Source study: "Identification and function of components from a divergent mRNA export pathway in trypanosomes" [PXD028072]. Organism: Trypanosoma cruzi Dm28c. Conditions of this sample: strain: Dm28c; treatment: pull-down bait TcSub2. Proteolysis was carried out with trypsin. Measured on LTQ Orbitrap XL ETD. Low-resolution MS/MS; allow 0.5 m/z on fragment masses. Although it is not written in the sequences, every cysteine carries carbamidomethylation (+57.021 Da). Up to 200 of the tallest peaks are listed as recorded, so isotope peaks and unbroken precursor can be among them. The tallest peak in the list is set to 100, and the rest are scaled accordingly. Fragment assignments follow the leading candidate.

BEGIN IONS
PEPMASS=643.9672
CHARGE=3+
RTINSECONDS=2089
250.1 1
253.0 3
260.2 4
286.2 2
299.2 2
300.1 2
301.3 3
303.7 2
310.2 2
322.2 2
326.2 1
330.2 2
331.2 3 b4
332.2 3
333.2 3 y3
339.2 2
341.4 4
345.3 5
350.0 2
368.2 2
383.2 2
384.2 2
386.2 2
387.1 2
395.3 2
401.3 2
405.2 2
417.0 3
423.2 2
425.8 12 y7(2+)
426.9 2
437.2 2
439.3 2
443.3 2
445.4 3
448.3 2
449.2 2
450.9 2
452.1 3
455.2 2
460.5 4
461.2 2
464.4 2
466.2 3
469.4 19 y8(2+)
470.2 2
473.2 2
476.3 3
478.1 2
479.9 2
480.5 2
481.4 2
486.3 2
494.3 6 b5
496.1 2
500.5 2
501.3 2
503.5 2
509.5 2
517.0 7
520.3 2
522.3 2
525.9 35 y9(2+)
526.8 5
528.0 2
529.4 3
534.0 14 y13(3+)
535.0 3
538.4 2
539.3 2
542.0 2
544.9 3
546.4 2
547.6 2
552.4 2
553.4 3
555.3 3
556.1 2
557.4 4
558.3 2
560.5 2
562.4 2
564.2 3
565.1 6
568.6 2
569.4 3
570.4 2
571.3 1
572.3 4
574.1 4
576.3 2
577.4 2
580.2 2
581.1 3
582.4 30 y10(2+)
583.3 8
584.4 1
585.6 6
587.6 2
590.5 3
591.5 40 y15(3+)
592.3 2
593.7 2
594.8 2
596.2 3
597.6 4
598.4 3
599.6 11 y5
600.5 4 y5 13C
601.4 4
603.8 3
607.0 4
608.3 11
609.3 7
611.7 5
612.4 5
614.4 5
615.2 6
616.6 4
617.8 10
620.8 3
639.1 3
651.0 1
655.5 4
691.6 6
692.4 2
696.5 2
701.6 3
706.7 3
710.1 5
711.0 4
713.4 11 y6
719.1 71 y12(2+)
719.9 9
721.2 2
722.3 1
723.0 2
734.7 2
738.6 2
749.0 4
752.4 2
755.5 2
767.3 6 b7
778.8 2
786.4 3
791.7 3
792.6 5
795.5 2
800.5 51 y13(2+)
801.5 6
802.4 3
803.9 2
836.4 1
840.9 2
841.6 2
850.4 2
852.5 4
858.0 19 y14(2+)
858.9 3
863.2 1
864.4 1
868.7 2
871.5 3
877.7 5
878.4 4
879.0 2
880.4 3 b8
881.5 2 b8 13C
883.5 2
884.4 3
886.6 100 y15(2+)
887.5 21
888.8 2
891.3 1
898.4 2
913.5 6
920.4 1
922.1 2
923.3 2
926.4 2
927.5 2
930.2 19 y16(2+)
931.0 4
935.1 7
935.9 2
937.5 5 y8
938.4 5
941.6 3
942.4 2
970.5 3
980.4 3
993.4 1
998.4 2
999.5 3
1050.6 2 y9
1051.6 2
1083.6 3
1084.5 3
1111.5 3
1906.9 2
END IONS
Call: ASGDYCIIISHNHETGR (confidence 0.99)
Elemental formula: C80H124N26O28S
Calculated monoisotopic mass: 1928.8799 Da
Error: -0.1 ppm
Bonds covered: 12 of 16
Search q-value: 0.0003
Precursor neutral mass: 1928.880 Da